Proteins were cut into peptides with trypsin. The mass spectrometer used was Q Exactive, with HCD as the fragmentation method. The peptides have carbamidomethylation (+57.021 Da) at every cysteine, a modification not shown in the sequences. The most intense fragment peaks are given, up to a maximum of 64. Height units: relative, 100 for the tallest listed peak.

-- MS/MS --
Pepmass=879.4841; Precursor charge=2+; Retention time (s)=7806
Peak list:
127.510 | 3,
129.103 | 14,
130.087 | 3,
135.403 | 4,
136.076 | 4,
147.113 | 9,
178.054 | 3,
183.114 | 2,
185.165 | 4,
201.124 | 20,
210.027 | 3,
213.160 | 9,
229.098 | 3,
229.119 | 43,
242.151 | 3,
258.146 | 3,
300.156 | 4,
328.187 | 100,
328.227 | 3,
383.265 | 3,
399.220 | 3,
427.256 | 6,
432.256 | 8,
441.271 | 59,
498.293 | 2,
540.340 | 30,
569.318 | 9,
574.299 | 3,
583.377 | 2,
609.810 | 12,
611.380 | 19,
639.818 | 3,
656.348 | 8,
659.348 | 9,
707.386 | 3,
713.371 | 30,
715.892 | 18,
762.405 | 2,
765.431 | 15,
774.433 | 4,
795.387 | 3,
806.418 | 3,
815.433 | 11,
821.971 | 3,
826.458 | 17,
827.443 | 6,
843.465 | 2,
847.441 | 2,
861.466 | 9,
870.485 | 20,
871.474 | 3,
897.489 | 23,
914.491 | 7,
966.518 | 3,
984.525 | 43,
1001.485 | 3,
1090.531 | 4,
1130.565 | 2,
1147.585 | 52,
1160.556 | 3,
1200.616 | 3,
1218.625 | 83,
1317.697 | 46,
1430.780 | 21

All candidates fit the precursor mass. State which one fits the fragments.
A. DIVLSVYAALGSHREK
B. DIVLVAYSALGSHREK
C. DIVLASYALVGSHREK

It's B: DIVLVAYSALGSHREK.

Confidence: 99%
Assignments: b3+ 328.19; y11+ 1218.63; b4+ 441.27; y10+ 1147.59; y12+ 1317.70; y9+ 984.53; b2+ 229.12; b5+ 540.34; y6+ 713.37; y8+ 897.49; y13+ 1430.78; precursor-H2O++ 870.49; a2+ 201.12; b6+ 611.38; y13++ 715.89; y7+ 826.46; y14++ 765.43; y1-H2O+ 129.10; y11++ 609.81; y4+ 569.32; y12++ 659.35; b8+ 861.47; IV internal 213.16; y1+ 147.11; y3+ 432.26; y5+ 656.35; b9-H2O+ 914.49; b7+ 774.43; IV-CO internal 185.17; imm Y 136.08; y10++ 574.30; y1-NH3+ 130.09; y2-H2O+ 258.15; y13-NH3++ 707.39; b15++ 806.42; y9-H2O+ 966.52; y11-H2O+ 1200.62; ALG internal 242.15; y15++ 821.97; VLVA internal 383.27; y10-NH3+ 1130.57; b8-H2O+ 843.47